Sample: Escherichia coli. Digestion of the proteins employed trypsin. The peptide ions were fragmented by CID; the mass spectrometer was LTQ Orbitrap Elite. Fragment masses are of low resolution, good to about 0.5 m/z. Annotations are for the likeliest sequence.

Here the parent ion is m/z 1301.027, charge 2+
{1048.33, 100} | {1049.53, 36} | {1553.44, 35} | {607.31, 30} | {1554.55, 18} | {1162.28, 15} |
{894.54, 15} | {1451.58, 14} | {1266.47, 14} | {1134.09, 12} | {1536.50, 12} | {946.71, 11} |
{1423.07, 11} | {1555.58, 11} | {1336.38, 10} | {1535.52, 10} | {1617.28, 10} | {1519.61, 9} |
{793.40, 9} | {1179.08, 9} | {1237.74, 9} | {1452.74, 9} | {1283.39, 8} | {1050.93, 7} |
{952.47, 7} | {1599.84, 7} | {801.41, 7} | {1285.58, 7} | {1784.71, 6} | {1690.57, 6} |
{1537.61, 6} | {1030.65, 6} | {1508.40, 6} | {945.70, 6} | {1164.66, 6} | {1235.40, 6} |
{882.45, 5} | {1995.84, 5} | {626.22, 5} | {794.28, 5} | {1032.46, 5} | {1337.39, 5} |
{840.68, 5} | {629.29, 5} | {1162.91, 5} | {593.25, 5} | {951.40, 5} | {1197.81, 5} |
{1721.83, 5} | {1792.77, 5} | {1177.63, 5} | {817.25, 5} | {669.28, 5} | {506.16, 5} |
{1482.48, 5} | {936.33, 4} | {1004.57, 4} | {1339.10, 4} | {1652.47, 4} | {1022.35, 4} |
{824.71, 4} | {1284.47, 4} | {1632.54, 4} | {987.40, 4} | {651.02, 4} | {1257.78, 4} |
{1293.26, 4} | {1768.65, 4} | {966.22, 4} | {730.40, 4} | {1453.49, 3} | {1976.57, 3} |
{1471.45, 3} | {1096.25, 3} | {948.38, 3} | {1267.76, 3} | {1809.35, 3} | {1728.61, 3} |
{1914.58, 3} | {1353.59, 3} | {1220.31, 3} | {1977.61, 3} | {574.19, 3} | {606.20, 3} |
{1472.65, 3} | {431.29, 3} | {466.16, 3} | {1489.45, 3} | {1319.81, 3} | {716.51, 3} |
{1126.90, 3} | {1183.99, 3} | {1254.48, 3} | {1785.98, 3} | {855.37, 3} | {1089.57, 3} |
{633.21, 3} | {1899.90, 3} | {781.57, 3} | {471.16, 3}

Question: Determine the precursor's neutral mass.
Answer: Multiplying (m/z − 1.00728) by 2 gives a neutral mass of 2600.039 Da.

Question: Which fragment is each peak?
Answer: 506.16 -> y4, 607.31 -> y5 +T, 793.40 -> y6 +W, 894.54 -> y7 +T, 951.40 -> y8 +G, 1048.33 -> y9 +P, 1162.28 -> y10 +N, 1336.38 -> y12 +SS, 1451.58 -> y13 +D, 1784.71 -> y15 +WM(ox), 574.19 -> b6, 817.25 -> b8 +QD, 1553.44 -> b14, 1535.52 -> b14-18, 1536.50 -> b14-17, 1632.54 -> b15-18, 1690.57 -> b16-17, 1976.57 -> b18-18, 431.29 -> a5, 794.28 -> y6 13C, 1049.53 -> y9 13C, 1337.39 -> y12 13C, 1452.74 -> y13 13C, 1537.61 -> b14-17 13C, 1554.55 -> b14 13C

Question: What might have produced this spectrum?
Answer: GGNMVDQDWM(ox)DSSNPGTWTDESR [99%]

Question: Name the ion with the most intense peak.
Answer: The ion y9 accounts for m/z 1048.33: the last 9 residues (PGTWTDESR), charge 1+.

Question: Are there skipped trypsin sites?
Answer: None.

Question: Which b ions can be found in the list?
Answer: b6, b8 and b14.